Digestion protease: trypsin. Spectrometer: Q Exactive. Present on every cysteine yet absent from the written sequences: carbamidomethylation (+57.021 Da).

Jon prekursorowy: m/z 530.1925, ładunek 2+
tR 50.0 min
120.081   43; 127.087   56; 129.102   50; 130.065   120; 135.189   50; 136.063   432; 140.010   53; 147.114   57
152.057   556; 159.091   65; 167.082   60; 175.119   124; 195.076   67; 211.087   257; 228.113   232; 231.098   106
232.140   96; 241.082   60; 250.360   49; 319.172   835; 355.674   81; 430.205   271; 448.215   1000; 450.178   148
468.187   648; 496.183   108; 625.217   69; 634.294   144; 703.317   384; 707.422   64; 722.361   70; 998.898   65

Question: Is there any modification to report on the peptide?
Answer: Yes - phosphorylation on S3.

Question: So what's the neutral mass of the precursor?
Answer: Neutral mass = 2 × (m/z − 1.00728) = 1058.370 Da.

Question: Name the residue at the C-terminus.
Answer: R (arginine).

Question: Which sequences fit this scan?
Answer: EES(ph)WESGR
Estimated confidence: secure, 99%
Next best: none found

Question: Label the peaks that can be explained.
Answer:
ion	m/z
y1+	175.12
y2+	232.14
y3+	319.17
y4+	448.22
y5+	634.29
y4-H2O+	430.21
y6-H3PO4+	703.32
b2-H2O+	241.08
a2+	231.10
immonium W	159.09

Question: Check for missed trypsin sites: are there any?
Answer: There are none.